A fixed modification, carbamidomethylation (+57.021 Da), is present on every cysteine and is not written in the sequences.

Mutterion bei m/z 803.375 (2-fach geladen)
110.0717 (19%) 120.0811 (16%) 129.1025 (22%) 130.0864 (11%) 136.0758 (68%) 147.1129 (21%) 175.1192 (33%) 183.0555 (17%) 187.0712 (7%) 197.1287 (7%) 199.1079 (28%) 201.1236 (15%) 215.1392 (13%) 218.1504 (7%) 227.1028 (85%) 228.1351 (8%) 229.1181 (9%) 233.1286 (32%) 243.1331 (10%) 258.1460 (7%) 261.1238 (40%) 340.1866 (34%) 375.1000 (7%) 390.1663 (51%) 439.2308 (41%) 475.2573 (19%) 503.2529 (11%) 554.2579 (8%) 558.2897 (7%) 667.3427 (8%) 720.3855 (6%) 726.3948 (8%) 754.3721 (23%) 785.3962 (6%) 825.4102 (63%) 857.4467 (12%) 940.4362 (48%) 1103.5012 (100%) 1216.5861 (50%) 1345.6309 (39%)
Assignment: YPEIYDASLDTYR (99%)
Modifications: none
Chemical formula: C73H104N16O25
Monoisotopic mass: 1604.7359 Da
Share of listed intensity explained: 82%
Cleavages seen: 10 of 12
Ions assigned: [(136.0758, "immonium Y"), (175.1192, "y_1"), (187.0712, "int. DA"), (199.1079, "int. PE-CO"), (201.1236, "int. SL"), (215.1392, "int. EI-CO"), (227.1028, "int. PE"), (229.1181, "int. LD"), (233.1286, "a_2"), (243.1331, "int. EI"), (261.1238, "b_2"), (340.1866, "int. PEI"), (390.1663, "b_3"), (439.2308, "y_3"), (475.2573, "a_4"), (503.2529, "b_4"), (554.2579, "y_4"), (667.3427, "y_5"), (754.3721, "y_6"), (825.4102, "y_7"), (940.4362, "y_8"), (1103.5012, "y_9"), (1216.5861, "y_10"), (1345.6309, "y_11")]

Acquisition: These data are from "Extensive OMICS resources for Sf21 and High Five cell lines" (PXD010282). The study covers Spodoptera frugiperda and Trichoplusia ni. The sample: strain: Sf21; material: cells; extract: tryptic peptides, high pH reversed-phase prefractionated; method: MaxQuant Andromeda peak list, HCD FTMS. Protein cleavage by trypsin. Charge deconvolution was applied to those fragments whose charge was readable.